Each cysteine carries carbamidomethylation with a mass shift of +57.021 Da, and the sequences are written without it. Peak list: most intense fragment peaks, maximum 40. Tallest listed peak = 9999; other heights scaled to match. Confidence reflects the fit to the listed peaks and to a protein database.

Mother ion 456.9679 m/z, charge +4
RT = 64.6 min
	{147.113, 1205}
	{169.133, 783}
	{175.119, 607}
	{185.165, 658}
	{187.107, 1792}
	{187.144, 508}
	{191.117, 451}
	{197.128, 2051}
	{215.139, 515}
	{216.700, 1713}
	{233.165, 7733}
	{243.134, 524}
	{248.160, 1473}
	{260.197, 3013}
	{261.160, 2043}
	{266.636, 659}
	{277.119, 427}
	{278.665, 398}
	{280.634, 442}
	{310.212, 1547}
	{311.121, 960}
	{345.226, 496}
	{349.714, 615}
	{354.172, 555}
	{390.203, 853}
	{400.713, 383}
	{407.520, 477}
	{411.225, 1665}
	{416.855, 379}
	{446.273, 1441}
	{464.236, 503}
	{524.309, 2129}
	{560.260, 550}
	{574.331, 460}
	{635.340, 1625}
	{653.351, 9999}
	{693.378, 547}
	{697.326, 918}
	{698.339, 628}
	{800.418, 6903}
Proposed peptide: HDLGHFMLHCLTTDK
Probability correct: 0.90
PTMs: only the fixed ones | Theoretical neutral mass: 1823.8447 Da | Intensity explained: 6% | Cleavages seen: 5 of 14 | Protein's organism: Bos taurus | Residues the ladder does not order: H1-H5, M7-C10, T12-D14
Annotation:
	{147.113, 1205} <y1>
	{169.133, 783} <unassigned>
	{175.119, 607} <unassigned>
	{185.165, 658} <unassigned>
	{187.107, 1792} <unassigned>
	{187.144, 508} <unassigned>
	{191.117, 451} <unassigned>
	{197.128, 2051} <unassigned>
	{215.139, 515} <unassigned>
	{216.700, 1713} <unassigned>
	{233.165, 7733} <unassigned>
	{243.134, 524} <unassigned>
	{248.160, 1473} <unassigned>
	{260.197, 3013} <unassigned>
	{261.160, 2043} <unassigned>
	{266.636, 659} <unassigned>
	{277.119, 427} <unassigned>
	{278.665, 398} <unassigned>
	{280.634, 442} <b5(2+)>
	{310.212, 1547} <unassigned>
	{311.121, 960} <unassigned>
	{345.226, 496} <unassigned>
	{349.714, 615} <unassigned>
	{354.172, 555} <b6(2+)>
	{390.203, 853} <unassigned>
	{400.713, 383} <unassigned>
	{407.520, 477} <unassigned>
	{411.225, 1665} <unassigned>
	{416.855, 379} <b10(3+)>
	{446.273, 1441} <unassigned>
	{464.236, 503} <y4>
	{524.309, 2129} <unassigned>
	{560.260, 550} <b5>
	{574.331, 460} <unassigned>
	{635.340, 1625} <unassigned>
	{653.351, 9999} <unassigned>
	{693.378, 547} <unassigned>
	{697.326, 918} <unassigned>
	{698.339, 628} <unassigned>
	{800.418, 6903} <unassigned>
Apparently also in the isolation window: LFELYTK (2+), giving y2 248.160, b2 261.160, b3 390.203, y3 411.225, y4 524.309, y5 653.351, y6 800.418

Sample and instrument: Taxonomy: Bos taurus. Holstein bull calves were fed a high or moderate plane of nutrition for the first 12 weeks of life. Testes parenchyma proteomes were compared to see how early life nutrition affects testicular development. Conditions of this sample: material: testes parenchyma. Digestion was done with trypsin. Peptides were fragmented with HCD and the spectra were recorded on Q Exactive.